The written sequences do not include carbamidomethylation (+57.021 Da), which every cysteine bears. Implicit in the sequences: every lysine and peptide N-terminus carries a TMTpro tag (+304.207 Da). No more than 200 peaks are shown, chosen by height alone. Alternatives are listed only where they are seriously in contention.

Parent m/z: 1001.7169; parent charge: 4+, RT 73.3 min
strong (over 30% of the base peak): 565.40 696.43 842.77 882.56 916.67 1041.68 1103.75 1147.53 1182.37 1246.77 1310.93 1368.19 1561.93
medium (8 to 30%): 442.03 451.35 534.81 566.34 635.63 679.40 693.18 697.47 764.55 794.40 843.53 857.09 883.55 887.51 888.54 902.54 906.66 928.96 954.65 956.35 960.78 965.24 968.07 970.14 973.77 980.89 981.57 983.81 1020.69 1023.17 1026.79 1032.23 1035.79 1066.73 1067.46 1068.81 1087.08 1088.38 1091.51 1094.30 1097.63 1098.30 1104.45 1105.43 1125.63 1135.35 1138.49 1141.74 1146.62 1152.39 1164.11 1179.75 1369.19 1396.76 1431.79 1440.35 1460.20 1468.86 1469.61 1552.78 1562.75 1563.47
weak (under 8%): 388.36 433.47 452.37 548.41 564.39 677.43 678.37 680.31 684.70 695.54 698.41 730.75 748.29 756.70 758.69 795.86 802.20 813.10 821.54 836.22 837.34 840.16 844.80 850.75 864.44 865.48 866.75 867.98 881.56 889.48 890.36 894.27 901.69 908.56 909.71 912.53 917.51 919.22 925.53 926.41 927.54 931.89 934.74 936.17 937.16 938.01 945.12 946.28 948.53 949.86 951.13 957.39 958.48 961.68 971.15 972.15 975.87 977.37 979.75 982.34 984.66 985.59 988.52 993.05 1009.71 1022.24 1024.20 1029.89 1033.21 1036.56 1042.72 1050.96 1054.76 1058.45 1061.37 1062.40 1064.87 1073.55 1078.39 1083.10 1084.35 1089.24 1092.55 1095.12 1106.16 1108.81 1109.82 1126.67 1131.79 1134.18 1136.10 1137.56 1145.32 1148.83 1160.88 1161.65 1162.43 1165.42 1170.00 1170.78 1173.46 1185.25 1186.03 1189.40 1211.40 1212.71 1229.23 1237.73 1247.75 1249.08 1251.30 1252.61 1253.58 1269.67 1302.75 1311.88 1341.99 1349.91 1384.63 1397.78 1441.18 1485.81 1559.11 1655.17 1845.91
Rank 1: STWDNDNDKFEGNCAEQDGSGWWMNK
Probability: 99%
Calculated monoisotopic mass: 4002.8359 Da
Error: +0.6 ppm
Explained intensity: 36%
Bonds covered: 19 of 25
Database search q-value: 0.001
Source protein: Fibrinogen gamma chain (FGG, P02679)
Position in protein: 339-364
Protein's organism: Homo sapiens
Order taken from the database: S1-W3, D6-N7, D8-K9, E11-N13
Fragment assignments: y4++ = 442.03 | y1 = 451.35 | y1 isotope = 452.37 | y5++ = 534.81 | y2 = 565.40 | y2 isotope = 566.34 | y8++ = 635.63 | b3 = 679.40 | b3 isotope = 680.31 | y3 = 696.43 | y3 isotope = 697.47 | b4 = 794.40 | b9++ = 842.77 | y12++ = 857.09 | y4 = 882.56 | y4 isotope = 883.55 | b5 = 908.56 | b5 isotope = 909.71 | b10++ = 916.67 | b13++ = 1066.73 | y5 = 1068.81 | y16++ = 1087.08 | y6 = 1125.63 | y6 isotope = 1126.67 | b7 = 1137.56 | b14++ = 1146.62 | b15++ = 1182.37 | y7 = 1212.71 | b16++ = 1246.77 | y8 = 1269.67 | b17++ = 1310.93 | b18++ = 1368.19 | y9 = 1384.63 | b19++ = 1396.76 | b20++ = 1440.35 | b21++ = 1468.86 | b22-H2O++ = 1552.78 | b22++ = 1561.93

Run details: This sample is of Homo sapiens origin. Conditions of this sample: material: retina (macular punch inferior to fovea); mixed in multiplex: post-mortem interval 12 h and 18 h, 7 donors; fraction: high pH fraction 27% acetonitrile. Digestion protease: trypsin. Instrument used: Orbitrap Eclipse. Fragmentation used: CID. Fragment masses are of low resolution, good to about 0.5 m/z.